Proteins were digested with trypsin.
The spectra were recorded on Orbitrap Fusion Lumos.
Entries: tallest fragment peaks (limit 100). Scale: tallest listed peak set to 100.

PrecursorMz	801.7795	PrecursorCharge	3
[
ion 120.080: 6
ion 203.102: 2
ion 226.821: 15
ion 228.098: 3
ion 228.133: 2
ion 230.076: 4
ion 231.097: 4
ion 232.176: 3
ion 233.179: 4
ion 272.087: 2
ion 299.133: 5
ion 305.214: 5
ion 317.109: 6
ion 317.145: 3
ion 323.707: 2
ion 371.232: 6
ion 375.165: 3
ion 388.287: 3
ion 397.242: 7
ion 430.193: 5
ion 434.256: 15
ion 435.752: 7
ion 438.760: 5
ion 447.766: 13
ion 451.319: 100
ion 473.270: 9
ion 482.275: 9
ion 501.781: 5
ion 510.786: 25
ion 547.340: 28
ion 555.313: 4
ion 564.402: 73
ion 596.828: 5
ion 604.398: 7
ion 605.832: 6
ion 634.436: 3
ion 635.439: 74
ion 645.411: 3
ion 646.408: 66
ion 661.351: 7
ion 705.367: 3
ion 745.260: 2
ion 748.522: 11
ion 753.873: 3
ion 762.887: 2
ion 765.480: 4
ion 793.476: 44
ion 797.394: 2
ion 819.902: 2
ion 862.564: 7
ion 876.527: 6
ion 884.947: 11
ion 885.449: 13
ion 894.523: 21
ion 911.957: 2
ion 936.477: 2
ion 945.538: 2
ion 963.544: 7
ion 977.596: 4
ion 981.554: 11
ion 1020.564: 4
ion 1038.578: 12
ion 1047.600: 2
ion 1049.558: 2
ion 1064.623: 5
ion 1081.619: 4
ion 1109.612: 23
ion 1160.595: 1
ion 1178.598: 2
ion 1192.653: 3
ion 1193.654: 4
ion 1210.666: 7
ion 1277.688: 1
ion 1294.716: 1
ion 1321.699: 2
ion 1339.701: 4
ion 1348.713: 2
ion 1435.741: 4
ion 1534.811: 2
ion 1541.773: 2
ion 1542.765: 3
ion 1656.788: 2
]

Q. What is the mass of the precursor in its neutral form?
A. Subtract 1.00728 from the m/z and multiply the result by 3: 2402.317 Da.

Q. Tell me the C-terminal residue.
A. Lysine, i.e. K.

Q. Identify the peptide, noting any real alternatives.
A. [TMTpro]-EIVFTSGATESDNLAIK[TMTpro] 99%

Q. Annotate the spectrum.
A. {"120.080": "imm F", "203.102": "int. TE-CO", "228.133": "int. NL", "230.076": "int. DN", "231.097": "int. TE", "305.214": "intact tag", "317.109": "int. SDN", "317.145": "int. TSGA", "430.193": "int. SDNL", "434.256": "b1", "451.319": "y1", "547.340": "b2", "564.402": "y2", "635.439": "y3", "646.408": "b3", "748.522": "y4", "765.480": "a4", "793.476": "b4", "862.564": "y5", "894.523": "b5", "963.544": "b6-H2O", "977.596": "y6", "981.554": "b6", "1020.564": "b7-H2O", "1038.578": "b7", "1047.600": "y7-NH3", "1064.623": "y7", "1081.619": "a8", "1109.612": "b8", "1192.653": "b9-H2O", "1210.666": "b9", "1277.688": "y9-NH3", "1294.716": "y9", "1321.699": "b10-H2O", "1339.701": "b10", "1348.713": "y10-NH3", "1541.773": "b12", "1542.765": "b12 isotope"}
Probable second peptide in the scan: [TMTpro]-TVVHEVSGLELYTETGLPR (3+), giving b3 604.398, y8 936.477, y9 1049.558, y10 1178.598, y13 1435.741, y14 1534.811